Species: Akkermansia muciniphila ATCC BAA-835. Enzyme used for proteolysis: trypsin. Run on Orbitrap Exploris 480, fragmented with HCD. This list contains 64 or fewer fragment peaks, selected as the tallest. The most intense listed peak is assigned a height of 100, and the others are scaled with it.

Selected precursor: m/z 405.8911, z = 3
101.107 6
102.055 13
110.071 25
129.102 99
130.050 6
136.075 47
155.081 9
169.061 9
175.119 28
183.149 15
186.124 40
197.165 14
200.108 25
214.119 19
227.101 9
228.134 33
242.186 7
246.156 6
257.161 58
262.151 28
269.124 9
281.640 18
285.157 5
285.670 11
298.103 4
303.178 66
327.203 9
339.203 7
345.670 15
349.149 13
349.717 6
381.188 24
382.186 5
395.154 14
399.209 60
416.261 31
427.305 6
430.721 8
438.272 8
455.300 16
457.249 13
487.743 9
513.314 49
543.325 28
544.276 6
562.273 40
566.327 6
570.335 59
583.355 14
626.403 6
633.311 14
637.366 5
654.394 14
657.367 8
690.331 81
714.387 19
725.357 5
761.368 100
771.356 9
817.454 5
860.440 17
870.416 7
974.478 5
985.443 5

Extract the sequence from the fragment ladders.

The neutral mass of the precursor (m/z 405.8911, 3+) is 1214.651 Da.

y-ion ladder, read starting at the C-terminus, from H2O plus a proton (19.018):
y1 175.119: +156.101 = R
y2 262.151: +87.032 = S
y3 399.209: +137.058 = H
y4 562.273: +163.064 = Y
y5 633.311: +71.038 = A
y6 690.331: +57.020 = G
y7 761.368: +71.037 = A
y8 860.440: +99.072 = V
y9 974.478: +114.038 = N
MH+ minus the last y ion: 241.18 = a mass that would fit K + L/I

For the b series, read from the N-terminus and start from a proton (1.007):
b2 242.186: +241.179 = a mass that would fit K + L/I
b4 455.300: +213.114 = a mass that would fit G + R, or N + V
b ion 583.355: +128.055 = a mass that would fit Q, or A + G
b ion 654.394: +71.039 = A
b ion 817.454: +163.060 = Y
What remains between the final b ion and the whole peptide (MH+, less water)? 380.19 = a gap (residues unknown)

These singly charged ions give only part of the sequence: <241.179>NVAGAYHSR.

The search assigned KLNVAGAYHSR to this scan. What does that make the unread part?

241.179: KL, 241.179 by calculation
Calculated mass 1214.652 Da; observed 1214.651 Da.

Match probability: 99%
Explained peaks: y1 (175.119) | y2 (262.151) | y3 (399.209) | y3++ (200.108) | y4 (562.273) | y4++ (281.640) | y5 (633.311) | y6 (690.331) | y6++ (345.670) | y7 (761.368) | y7++ (381.188) | y8 (860.440) | y8++ (430.721) | y9 (974.478) | y9++ (487.743) | b2 (242.186) | b4 (455.300) | b6 (583.355) | b7 (654.394) | b8 (817.454) | y3-NH3 (382.186) | b3-NH3 (339.203) | b4-NH3 (438.272) | b6-NH3 (566.327) | b7-NH3 (637.366) | a1 (101.107) | a4 (427.305) | int. NV-CO (186.124) | int. NV (214.119) | int. LN (228.134) | int. NVA (285.157) | int. LNV (327.203) | immonium H (110.071) | immonium Y (136.075)